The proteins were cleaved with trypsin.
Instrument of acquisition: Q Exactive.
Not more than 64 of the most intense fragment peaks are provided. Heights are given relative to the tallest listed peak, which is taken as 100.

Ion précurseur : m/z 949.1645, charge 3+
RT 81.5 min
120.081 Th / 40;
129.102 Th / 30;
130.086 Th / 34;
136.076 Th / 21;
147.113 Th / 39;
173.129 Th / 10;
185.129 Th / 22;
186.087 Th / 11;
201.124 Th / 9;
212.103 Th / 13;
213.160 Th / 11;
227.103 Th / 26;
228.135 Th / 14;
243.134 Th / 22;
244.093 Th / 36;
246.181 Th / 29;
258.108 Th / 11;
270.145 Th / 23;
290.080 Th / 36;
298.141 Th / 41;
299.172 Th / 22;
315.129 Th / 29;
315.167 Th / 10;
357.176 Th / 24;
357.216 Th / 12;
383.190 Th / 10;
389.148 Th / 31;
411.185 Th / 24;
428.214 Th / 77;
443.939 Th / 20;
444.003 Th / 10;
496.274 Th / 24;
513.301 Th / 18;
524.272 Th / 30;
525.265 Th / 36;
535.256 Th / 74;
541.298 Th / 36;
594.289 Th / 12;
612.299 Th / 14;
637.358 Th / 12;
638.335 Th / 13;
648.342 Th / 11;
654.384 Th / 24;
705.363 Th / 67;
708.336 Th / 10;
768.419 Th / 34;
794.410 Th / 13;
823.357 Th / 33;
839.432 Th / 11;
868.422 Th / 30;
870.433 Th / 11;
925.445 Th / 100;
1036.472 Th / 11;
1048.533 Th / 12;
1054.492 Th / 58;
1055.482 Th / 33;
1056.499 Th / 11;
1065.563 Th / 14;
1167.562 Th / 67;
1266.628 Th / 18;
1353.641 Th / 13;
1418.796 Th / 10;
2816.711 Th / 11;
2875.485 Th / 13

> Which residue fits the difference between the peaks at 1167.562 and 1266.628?
The step is 99.066; valine (V) has residue mass 99.068 and matches it.

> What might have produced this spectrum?
IANELINPEALNSLSVIEGYGIC(cam)EVK [99%]

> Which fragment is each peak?
y1-18 (129.102), y1-17 (130.086), imm(Y) (136.076), y1 (147.113), int. SL-28 (173.129), b2 (185.129), int. AN (186.087), int. SL (201.124), int. NP (212.103), int. VI (213.160), int. PE (227.103), int. IN (228.135), int. EL (243.134), int. NE (244.093), y2 (246.181), int. C(cam)E (290.080), int. PEA (298.141), b3 (299.172), int. ANE (315.129), int. LNS (315.167), int. NEL (357.176), y3-18 (357.216), int. C(cam)EV (389.148), b4-17 (411.185), b4 (428.214), a5 (513.301), b5-17 (524.272), int. PEALN (525.265), y4 (535.256), b5 (541.298), int. PEALNS (612.299), b6-17 (637.358), y5 (648.342), b6 (654.384), y6 (705.363), b7 (768.419), y7 (868.422), y8 (925.445), y9-18 (1036.472), b10-17 (1048.533), y9 (1054.492), b10 (1065.563), y10 (1167.562), y11 (1266.628)

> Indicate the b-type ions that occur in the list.
b2, b3, b4, b5, b6, b7 and b10.

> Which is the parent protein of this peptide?
Trk system potassium uptake protein TrkA (HMPREF9195_02003, A0AA87NKG9, Treponema medium), residues 130 to 155.

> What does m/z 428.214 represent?
The identity of the m/z 428.214 peak is b4: the first 4 residues (IANE), charge 1+.